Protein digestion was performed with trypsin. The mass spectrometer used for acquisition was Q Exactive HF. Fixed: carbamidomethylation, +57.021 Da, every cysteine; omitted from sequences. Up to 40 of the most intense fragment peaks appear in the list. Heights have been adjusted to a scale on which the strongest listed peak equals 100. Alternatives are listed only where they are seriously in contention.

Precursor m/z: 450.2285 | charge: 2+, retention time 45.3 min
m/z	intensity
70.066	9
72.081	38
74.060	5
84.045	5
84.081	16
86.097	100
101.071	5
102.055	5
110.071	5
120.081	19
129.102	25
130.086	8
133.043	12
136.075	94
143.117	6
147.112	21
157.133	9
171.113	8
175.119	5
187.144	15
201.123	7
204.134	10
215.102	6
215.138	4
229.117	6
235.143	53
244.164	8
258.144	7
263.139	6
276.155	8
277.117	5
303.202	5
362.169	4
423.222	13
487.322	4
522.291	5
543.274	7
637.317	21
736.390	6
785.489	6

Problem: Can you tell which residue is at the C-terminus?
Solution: K, that is, lysine.

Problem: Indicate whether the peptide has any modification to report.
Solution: None.

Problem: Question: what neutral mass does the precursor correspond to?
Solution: 898.442 Da [(m/z − 1.00728) × 2].

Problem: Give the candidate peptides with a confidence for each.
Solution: YVDVFEK
Posterior probability: 99%

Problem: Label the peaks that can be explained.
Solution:
  147.11 y1
  276.16 y2
  423.22 y3
  522.29 y4
  637.32 y5
  736.39 y6
  263.14 b2
  129.10 y1-H2O
  130.09 y1-NH3
  258.14 y2-H2O
  235.14 a2
  215.10 int VD
  277.12 int FE
  362.17 int DVF
  72.08 imm V
  84.05 imm E-H2O
  84.08 imm K-NH3
  102.06 imm E
  120.08 imm F
  136.08 imm Y

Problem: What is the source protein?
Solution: Vitellogenin domain-containing protein (A0A7M7G7H4), residues 372 to 378 (not unique: other genes encoding it, 1).